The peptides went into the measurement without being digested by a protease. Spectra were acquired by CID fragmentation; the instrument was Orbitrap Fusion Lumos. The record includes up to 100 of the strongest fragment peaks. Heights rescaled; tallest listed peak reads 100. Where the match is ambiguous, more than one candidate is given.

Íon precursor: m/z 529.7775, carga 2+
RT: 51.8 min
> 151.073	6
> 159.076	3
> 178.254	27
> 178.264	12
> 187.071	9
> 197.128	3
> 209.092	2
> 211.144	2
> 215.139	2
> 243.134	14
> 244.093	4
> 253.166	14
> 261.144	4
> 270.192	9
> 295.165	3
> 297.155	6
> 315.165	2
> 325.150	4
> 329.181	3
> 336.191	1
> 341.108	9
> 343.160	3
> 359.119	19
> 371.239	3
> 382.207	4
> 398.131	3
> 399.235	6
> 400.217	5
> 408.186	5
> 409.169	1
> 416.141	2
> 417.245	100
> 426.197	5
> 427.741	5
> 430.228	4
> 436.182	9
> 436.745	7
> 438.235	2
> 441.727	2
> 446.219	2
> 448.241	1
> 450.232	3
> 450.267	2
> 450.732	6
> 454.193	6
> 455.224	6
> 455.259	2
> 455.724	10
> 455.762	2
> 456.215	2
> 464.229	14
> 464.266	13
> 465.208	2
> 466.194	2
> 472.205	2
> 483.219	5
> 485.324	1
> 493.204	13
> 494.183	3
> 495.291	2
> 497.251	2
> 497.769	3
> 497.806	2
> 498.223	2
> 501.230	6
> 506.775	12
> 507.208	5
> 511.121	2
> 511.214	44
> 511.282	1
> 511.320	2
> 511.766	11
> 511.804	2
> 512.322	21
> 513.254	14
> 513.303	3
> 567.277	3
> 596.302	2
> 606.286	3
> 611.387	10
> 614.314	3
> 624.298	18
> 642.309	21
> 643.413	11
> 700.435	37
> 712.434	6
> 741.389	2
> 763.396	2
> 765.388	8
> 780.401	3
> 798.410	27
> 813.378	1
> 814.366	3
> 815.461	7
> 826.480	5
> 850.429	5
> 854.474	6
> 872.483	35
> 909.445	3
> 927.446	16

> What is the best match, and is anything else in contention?
GEGDGIIREL (prob. 0.99)

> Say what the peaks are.
a_2 (159.076) | b_2 (187.071) | y_2-H2O (243.134) | b_3 (244.093) | y_2 (261.144) | IR internal (270.192) | b_4-H2O (341.108) | GDGI internal (343.160) | b_4 (359.119) | b_5-H2O (398.131) | y_3-H2O (399.235) | y_3-NH3 (400.217) | b_5 (416.141) | y_3 (417.245) | y_8-H2O++ (427.741) | y_8++ (436.745) | b_9-H2O++ (455.224) | b_9++ (464.229) | b_6-H2O (511.214) | y_4-H2O (512.322) | y_4-NH3 (513.303) | a_7 (614.314) | b_7-H2O (624.298) | b_7 (642.309) | y_5 (643.413) | y_6 (700.435) | b_8-H2O (780.401) | b_8 (798.410) | y_7 (815.461) | y_8-H2O (854.474) | y_8 (872.483) | b_9-H2O (909.445) | b_9 (927.446)

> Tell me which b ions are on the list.
b2, b3, b4, b5, b7, b8 and b9.

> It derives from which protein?
Aldehyde oxidase (AOX1, Q06278), residues 450 to 459.